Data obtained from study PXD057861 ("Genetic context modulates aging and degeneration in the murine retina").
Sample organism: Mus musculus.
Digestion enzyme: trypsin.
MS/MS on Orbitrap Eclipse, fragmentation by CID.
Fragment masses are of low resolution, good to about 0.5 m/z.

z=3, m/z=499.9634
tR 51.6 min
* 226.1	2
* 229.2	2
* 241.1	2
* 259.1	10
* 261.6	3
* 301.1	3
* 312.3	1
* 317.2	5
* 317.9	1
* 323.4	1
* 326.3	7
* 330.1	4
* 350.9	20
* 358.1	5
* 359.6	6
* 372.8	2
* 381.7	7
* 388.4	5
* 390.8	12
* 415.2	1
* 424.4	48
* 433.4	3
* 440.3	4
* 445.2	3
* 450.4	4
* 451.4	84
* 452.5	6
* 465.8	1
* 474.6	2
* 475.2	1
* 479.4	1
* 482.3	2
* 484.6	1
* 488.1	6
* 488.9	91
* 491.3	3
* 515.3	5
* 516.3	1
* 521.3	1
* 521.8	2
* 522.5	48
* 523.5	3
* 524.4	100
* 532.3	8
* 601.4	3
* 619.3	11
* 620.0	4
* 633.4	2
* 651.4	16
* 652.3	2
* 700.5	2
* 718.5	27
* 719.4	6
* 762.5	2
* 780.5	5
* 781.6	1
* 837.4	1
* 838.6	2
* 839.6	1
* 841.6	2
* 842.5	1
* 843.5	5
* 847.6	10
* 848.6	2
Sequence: [TMTpro]-QVSVEEAK[TMTpro]
Match confidence: confident, 99%
Alternative assignments: nothing close
Mods: a TMTpro tag on the N-terminus and a TMTpro tag on K8; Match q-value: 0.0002; Taxon: Mus musculus; Observed mass: 1496.868 Da
Peak assignments: {"y3^2": 326.3, "b4-H2O^2": 350.9, "y4^2": 390.8, "b5^2": 424.4, "y5^2": 440.3, "y1": 451.4, "y1 13C": 452.5, "b6^2": 488.9, "y2": 522.5, "y2 13C": 523.5, "b7^2": 524.4, "b2": 532.3, "b3-H2O": 601.4, "b3": 619.3, "y3": 651.4, "y3 13C": 652.3, "b4": 718.5, "b4 13C": 719.4, "y4": 780.5, "y4 13C": 781.6, "b5": 847.6, "b5 13C": 848.6}